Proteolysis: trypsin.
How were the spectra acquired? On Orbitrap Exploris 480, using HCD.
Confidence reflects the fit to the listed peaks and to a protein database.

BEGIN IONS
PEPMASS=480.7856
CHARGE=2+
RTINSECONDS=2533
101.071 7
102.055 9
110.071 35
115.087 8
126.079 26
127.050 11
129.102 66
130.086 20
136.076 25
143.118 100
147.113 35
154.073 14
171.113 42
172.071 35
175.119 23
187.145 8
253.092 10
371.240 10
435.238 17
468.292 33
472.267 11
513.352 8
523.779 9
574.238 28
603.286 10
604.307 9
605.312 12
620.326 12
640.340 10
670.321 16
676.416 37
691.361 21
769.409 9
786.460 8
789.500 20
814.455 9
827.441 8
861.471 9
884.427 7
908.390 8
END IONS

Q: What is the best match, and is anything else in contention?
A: GNLYRPLK (prob. 99%)

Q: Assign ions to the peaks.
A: {"y1": 147.113, "y4": 513.352, "y5": 676.416, "y6": 789.500, "b2": 172.071, "b7": 814.455, "y1-H2O": 129.102, "y1-NH3": 130.086, "a7": 786.460, "parent-NH3(2+)": 472.267, "immonium Y": 136.076}

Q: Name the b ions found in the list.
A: b2 and b7.